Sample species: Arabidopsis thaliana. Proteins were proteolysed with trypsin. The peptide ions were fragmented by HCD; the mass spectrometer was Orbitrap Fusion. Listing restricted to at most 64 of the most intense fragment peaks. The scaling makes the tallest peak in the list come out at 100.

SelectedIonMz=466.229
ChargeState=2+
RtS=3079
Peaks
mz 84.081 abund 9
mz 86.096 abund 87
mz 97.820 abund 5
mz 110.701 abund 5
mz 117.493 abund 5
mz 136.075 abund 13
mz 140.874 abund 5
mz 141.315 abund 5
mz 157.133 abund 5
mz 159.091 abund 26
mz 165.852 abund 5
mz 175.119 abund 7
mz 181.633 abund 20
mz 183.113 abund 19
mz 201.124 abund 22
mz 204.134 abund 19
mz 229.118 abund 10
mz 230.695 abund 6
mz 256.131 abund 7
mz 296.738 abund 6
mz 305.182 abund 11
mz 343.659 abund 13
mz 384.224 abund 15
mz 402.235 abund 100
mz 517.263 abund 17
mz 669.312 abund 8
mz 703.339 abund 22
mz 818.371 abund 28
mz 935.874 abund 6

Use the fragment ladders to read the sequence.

The precursor has m/z 466.229 and charge 2+, which gives a neutral mass of 930.443 Da.

Starting from water plus a proton (19.018), the y series reads from the C-terminus:
y2 204.134: +185.116 = possibly G + K (order not shown)
y3 305.182: +101.048 = T
y4 402.235: +97.053 = P
y5 517.263: +115.028 = D
y6 703.339: +186.076 = W
y7 818.371: +115.032 = D
Spacing between the final y ion and MH+: 113.08 = L/I

The steps fix LDWDPT{185.116}, where a mass stands for residues that they leave open. Each L may be isoleucine.

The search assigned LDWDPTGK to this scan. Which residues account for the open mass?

GK accounts for the 185.116 gap (calc. 185.116).
Peptide mass: 930.445 Da (calculated).

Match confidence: firm, 99%
Fragment assignments: 84.081 is imm. K-NH3; 86.096 is imm. L/I; 159.091 is imm. W; 201.124 is a(2); 204.134 is y(2); 229.118 is b(2); 256.131 is internal PTG; 305.182 is y(3); 343.659 is y(6)-NH3²⁺; 384.224 is y(4)-H2O; 402.235 is y(4); 517.263 is y(5); 703.339 is y(6); 818.371 is y(7)